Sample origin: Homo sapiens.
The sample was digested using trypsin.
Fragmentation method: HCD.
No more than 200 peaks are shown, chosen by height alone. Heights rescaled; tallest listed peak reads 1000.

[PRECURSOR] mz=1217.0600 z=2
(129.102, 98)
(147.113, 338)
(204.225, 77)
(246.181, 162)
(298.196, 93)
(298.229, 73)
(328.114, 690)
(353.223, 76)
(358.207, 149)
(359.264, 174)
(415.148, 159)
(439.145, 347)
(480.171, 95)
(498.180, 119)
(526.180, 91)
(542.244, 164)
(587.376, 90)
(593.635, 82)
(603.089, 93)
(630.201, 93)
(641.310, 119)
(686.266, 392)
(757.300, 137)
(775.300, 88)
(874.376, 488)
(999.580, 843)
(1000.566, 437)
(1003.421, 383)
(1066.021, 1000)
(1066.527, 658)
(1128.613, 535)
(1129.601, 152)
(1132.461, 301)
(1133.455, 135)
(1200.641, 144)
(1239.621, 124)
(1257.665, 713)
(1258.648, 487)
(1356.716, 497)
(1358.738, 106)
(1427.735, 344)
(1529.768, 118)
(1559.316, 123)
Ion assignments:
ion	m/z
y1-18	129.102
y1	147.113
y2	246.181
y3	359.264
int. PDSLE	542.244
y5	587.376
int. PDSLEV	641.310
y9	999.580
y10	1128.613
y11	1257.665
y12	1356.716
Match: (carb)-MEPNDSTSTAVEEPDSLEVLVK [0.90]
PTMs: carbamylation on the N-terminus; Chemical formula: C101H165N25O42S; Theoretical neutral mass: 2432.1265 Da; Precursor error: -8.6 ppm; Source protein: Large proline-rich protein BAG6 (BAG6, P46379); Location: 1-22